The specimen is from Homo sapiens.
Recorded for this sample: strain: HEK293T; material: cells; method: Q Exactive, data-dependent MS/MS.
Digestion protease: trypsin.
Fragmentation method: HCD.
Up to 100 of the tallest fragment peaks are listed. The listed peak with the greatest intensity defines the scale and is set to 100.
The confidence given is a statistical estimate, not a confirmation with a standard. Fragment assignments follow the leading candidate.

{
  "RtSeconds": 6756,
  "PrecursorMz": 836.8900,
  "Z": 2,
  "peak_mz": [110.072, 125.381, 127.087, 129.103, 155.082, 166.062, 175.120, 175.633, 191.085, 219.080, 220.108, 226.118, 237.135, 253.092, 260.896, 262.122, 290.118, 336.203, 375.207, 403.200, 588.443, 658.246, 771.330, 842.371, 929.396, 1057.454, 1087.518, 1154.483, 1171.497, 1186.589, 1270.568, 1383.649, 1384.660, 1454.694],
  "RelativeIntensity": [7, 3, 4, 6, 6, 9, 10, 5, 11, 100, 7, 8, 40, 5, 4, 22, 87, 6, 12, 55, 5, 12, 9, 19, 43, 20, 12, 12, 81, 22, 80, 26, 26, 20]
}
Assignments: b2 at 219.080, b3 at 290.118, y9 at 1171.497, y10 at 1270.568, b4 at 403.200, y7 at 929.396, y11 isotope at 1384.660, y11 at 1383.649, a3 at 262.122, y8 at 1057.454, y12 at 1454.694, y6 at 842.371, y4 at 658.246, a4 at 375.207, y9-NH3 at 1154.483, a2 at 191.085, y1 at 175.120, y5 at 771.330, b3-CH4SO at 226.118, b2-CH4SO at 155.082
Sequence: M[+15.9949]AAIVNQSALC[+57.0215]C[+57.0215]YR
Confidence: highly likely
Calculated monoisotopic mass: 1671.7531 Da; Precursor mass error: +7.4 ppm; Bond coverage: 10 of 13